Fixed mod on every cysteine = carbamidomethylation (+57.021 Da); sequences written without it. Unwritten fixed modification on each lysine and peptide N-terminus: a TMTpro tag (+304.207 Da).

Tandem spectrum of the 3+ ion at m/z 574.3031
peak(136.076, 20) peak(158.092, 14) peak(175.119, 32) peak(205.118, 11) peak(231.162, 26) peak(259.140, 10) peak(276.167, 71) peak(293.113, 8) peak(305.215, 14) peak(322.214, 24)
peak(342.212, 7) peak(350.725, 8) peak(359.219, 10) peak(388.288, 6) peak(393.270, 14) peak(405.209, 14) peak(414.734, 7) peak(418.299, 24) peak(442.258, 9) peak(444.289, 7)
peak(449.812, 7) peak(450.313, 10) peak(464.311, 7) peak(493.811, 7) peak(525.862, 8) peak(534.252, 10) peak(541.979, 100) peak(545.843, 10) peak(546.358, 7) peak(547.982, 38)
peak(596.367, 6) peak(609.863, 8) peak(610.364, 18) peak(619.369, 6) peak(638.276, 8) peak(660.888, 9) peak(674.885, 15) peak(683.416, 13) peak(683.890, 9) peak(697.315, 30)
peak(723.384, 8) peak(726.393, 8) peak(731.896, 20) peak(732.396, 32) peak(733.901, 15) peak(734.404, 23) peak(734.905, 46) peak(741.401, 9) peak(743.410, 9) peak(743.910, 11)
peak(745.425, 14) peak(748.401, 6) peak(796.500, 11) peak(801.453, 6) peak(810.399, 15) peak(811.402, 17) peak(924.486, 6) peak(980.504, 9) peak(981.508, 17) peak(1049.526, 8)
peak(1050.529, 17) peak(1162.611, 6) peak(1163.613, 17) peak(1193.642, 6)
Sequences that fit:
1. RIS[Phospho]GLIYEETR (99%)
Molecular formula: C66[13C]7H123N18[15N]2O25P; Theoretical neutral mass: 1719.8881 Da; Error: -0.4 ppm; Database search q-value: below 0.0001; Taxon: Homo sapiens; Order not shown by the fragments: I2-S3, G4-L5
What each peak is:
- y1, 175.119
- y2, 276.167
- y3, 405.209
- y4, 534.252
- y5, 697.315
- y6, 810.399
- y8, 980.504
- b1^2+, 231.162
- b3, 741.401
- y1-NH3, 158.092
- y2-NH3, 259.140
- y9-H3PO4, 1049.526
- y10-H3PO4, 1162.611
- b3-H3PO4^2+, 322.214
- b4-H3PO4^2+, 350.725
- b8-H3PO4^2+, 609.863
- immonium Y, 136.076
- intact tag, 305.215

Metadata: Material from Homo sapiens was analysed. Experimental condition: material: cortical organoids. Peptides were generated by digestion with trypsin. Instrument: Orbitrap Fusion Lumos; fragmentation: HCD.